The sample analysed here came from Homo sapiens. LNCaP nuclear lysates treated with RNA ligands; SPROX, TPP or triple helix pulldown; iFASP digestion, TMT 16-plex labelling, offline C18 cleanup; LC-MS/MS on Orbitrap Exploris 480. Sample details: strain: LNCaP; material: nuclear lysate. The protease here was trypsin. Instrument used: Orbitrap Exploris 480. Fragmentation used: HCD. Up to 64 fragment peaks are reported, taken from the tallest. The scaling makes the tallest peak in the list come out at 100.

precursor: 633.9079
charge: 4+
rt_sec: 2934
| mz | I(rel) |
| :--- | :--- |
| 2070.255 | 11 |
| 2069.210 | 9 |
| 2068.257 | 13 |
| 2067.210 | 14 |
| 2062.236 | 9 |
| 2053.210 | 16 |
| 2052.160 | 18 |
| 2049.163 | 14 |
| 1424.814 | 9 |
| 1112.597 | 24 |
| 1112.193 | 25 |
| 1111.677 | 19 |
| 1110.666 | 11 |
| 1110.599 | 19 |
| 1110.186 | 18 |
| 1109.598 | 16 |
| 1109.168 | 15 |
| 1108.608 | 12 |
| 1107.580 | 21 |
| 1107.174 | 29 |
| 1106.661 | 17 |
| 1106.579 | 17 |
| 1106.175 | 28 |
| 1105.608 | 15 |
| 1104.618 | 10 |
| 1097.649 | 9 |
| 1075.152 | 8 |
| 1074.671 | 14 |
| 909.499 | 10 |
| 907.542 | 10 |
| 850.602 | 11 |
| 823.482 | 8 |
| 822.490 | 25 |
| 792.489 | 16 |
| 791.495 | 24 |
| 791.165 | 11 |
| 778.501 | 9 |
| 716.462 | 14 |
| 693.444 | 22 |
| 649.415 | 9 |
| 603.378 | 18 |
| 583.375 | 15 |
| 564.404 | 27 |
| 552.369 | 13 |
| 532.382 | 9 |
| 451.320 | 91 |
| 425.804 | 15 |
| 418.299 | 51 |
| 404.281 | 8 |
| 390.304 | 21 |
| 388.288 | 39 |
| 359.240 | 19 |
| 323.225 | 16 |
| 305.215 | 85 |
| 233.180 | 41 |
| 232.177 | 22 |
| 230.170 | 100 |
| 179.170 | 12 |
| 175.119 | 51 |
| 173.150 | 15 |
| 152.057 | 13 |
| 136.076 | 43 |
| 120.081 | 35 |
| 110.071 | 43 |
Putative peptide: (+304.21)-LK(+304.21)VSELK(+304.21)EELK(+304.21), near certain
Calculated monoisotopic mass: 2531.6045 Da | Share of listed intensity explained: 26% | Neutral mass: 2531.602 Da
Explained peaks: {"451.320": "y1", "564.404": "y2", "693.444": "y3", "822.490": "y4", "418.299": "b1", "850.602": "b2", "425.804": "b2++", "583.375": "b5++", "390.304": "a1", "305.215": "whole tag"}